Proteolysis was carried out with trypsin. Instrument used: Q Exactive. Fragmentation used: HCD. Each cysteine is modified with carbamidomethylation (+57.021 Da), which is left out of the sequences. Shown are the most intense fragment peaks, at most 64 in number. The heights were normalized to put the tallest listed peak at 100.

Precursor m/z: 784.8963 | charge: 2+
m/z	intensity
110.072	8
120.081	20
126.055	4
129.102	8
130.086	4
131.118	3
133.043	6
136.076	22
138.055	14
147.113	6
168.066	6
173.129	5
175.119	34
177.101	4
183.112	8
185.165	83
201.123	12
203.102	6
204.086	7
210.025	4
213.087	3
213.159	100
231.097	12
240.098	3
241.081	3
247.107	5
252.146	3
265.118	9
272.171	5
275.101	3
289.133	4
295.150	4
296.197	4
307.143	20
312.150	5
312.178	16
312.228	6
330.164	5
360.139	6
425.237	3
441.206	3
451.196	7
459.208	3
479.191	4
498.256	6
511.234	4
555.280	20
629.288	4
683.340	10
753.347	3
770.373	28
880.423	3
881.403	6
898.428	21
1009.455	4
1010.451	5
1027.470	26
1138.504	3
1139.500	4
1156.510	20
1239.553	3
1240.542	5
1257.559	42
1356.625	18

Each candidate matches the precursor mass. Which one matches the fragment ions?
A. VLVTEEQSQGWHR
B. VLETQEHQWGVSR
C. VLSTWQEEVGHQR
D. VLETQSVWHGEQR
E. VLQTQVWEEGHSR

Option A. Per candidate, the matched b and y ions number 14 for A, 3 for B, 3 for C, 3 for D and 3 for E.

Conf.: 99%
Marked peaks:
175.119 y1
312.178 y2
498.256 y3
555.280 y4
683.340 y5
770.373 y6
898.428 y7
1027.470 y8
1156.510 y9
1257.559 y10
629.288 y10^2
1356.625 y11
213.159 b2
312.228 b3
295.150 y2-NH3
753.347 y6-NH3
880.423 y7-H2O
881.403 y7-NH3
441.206 y7-NH3^2
1009.455 y8-H2O
1010.451 y8-NH3
1138.504 y9-H2O
1239.553 y10-H2O
1240.542 y10-NH3
185.165 a2
173.129 int. VT-CO
183.112 int. VT-H2O
201.123 int. VT
203.102 int. TE-CO
213.087 int. TE-H2O
231.097 int. TE
330.164 int. VTE
360.139 int. TEE
459.208 int. VTEE
110.072 imm. H
1139.500 y9-H2O iso1